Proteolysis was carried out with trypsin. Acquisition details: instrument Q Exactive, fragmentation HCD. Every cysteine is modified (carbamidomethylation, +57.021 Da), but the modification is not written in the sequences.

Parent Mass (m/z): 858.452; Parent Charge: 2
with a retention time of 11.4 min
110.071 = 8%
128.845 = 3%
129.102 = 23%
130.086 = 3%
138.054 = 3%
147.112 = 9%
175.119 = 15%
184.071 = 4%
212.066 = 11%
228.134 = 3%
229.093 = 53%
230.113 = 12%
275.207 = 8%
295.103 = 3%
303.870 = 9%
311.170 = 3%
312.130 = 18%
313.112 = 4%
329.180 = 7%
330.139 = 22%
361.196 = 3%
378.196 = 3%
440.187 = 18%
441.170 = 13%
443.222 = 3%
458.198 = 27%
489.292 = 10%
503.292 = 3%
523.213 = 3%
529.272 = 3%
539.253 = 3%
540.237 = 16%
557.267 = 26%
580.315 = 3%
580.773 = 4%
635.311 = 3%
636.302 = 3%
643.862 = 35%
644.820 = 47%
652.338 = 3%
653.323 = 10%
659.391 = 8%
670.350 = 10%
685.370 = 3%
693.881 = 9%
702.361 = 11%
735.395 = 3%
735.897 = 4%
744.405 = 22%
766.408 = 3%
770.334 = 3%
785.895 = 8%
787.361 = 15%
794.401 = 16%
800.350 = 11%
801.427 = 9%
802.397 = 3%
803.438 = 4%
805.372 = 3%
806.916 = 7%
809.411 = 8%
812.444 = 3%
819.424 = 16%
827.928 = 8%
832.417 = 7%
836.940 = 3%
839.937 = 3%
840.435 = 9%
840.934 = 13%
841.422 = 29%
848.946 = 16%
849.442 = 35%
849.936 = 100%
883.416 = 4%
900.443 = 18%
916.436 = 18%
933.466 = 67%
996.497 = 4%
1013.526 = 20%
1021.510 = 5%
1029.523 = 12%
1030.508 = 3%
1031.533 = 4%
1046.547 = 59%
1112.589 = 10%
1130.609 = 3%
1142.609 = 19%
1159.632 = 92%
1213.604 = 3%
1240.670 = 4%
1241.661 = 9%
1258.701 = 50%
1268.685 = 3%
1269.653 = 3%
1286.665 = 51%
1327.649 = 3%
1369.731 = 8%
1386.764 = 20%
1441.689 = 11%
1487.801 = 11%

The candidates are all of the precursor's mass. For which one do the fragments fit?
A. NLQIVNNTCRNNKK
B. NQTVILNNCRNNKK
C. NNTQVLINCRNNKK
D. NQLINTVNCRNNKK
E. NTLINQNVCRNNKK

Answer: C
Matched b and y ions per candidate: 10 for A, 11 for B, 23 for C, 10 for D and 10 for E.

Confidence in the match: high
Assignments:
- y1-H2O, 129.102
- y1-NH3, 130.086
- y1, 147.112
- b2-NH3, 212.066
- internal QV, 228.134
- b2, 229.093
- internal TQ, 230.113
- y2, 275.207
- internal TQV-H2O, 311.170
- b3-H2O, 312.130
- b3-NH3, 313.112
- internal TQV, 329.180
- b3, 330.139
- b4-H2O, 440.187
- b4-NH3, 441.170
- internal NTQV, 443.222
- b4, 458.198
- y4, 503.292
- a5, 529.272
- b5-H2O, 539.253
- b5-NH3, 540.237
- b5, 557.267
- y9++, 580.315
- b6-H2O, 652.338
- b6-NH3, 653.323
- y5, 659.391
- b6, 670.350
- y11-NH3++, 685.370
- y11++, 693.881
- y12-H2O++, 735.395
- y12-NH3++, 735.897
- y12++, 744.405
- b7-NH3, 766.408
- y13++, 801.427
- y6-NH3, 802.397
- y6, 819.424
- p-H2O++, 849.442
- p-NH3++, 849.936
- y7-NH3, 916.436
- y7, 933.466
- y8-NH3, 1029.523
- y8, 1046.547
- y9-NH3, 1142.609
- y9, 1159.632
- b10, 1213.604
- y10, 1258.701
- b11, 1327.649
- y11-NH3, 1369.731
- y11, 1386.764
- b12, 1441.689
- y12, 1487.801